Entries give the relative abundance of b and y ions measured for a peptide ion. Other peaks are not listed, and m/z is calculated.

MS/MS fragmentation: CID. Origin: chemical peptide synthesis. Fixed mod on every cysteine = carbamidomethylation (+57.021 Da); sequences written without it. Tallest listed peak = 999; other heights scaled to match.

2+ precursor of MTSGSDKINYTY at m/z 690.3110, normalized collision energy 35
233.095	90	b2
283.129	440	y2
377.149	10	b4
446.192	130	y3
464.181	30	b5
502.240	10	y8++
530.751	20	y9++
549.250	130	b10++
560.235	100	y4
574.267	60	y10++
579.208	80	b6
599.774	999	b11++
624.791	50	y11++
673.319	360	y5
707.303	80	b7
801.414	50	y6
820.387	270	b8
916.441	80	y7
934.430	300	b9
1003.473	50	y8
1060.495	80	y9
1097.493	739	b10
1147.527	280	y10
1198.541	160	b11
1248.574	30	y11

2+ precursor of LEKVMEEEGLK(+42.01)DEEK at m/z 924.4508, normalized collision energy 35
276.155	20	y2
371.229	50	b3
405.198	60	y3
470.297	320	b4
520.225	180	y4
601.338	150	b5
690.330	310	y5
730.380	220	b6
786.877	20	b13++
803.415	709	y6
851.398	40	b14++
859.423	170	b7
860.436	709	y7
867.909	70	y14++
988.466	240	b8
989.479	410	y8
1045.487	50	b9
1118.521	500	y9
1158.571	180	b10
1247.564	500	y10
1328.677	230	b11
1378.604	999	y11
1443.704	230	b12
1477.673	430	y12
1572.746	110	b13
1605.768	30	y13
1701.789	80	b14

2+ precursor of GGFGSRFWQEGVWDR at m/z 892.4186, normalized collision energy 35
290.146	20	y2
319.140	20	b4
406.172	20	b5
448.214	20	b8++
476.225	100	y3
512.243	20	b9++
562.273	110	b6
575.294	30	y4
605.275	30	b11++
632.315	739	y5
654.810	40	b12++
709.342	70	b7
733.352	60	y11++
747.849	40	b13++
761.358	260	y6
805.363	40	b14++
835.397	140	y13++
863.908	80	y14++
895.421	20	b8
1023.480	170	b9
1075.496	290	y8
1152.522	759	b10
1209.544	80	b11
1222.564	410	y9
1308.612	340	b12
1494.691	50	b13
1609.718	999	b14

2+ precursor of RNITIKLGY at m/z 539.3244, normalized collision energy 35
182.081	260	y1
239.103	123	y2
271.151	27	b2
299.687	110	b5++
347.710	82	y6++
352.187	123	y3
363.735	14	b6++
384.235	82	b3
404.252	14	y7++
420.277	999	b7++
448.787	712	b8++
480.282	219	y4
485.283	123	b4
593.366	41	y5
598.367	602	b5
694.413	27	y6
726.462	807	b6
807.497	27	y7
839.546	82	b7
896.568	137	b8
921.540	27	y8